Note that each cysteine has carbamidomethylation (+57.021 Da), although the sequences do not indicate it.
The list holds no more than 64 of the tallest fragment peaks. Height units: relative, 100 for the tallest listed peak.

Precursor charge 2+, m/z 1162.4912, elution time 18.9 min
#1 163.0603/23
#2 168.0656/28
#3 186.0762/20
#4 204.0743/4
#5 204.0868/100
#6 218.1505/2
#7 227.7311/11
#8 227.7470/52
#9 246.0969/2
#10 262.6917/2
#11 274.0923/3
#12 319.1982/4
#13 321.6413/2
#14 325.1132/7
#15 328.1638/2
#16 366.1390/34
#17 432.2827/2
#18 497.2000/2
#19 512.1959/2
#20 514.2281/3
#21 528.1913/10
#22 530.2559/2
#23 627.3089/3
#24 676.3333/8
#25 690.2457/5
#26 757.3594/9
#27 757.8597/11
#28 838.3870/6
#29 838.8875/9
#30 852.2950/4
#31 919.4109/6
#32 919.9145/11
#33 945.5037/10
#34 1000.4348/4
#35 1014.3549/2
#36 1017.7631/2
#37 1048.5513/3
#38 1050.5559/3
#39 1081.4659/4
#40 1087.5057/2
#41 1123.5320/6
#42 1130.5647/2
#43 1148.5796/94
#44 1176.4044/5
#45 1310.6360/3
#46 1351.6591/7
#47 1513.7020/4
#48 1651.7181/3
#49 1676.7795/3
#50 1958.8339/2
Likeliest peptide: TEEQNSNTEFGSQDSRDSHR
Match probability: 60%
Observed mass: 2322.968 Da
Labelled peaks: 514.2281 -> y4 | 757.3594 -> y6 | 1087.5057 -> y9

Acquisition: Proteolytic enzyme: trypsin. For these spectra the fragmentation method was HCD.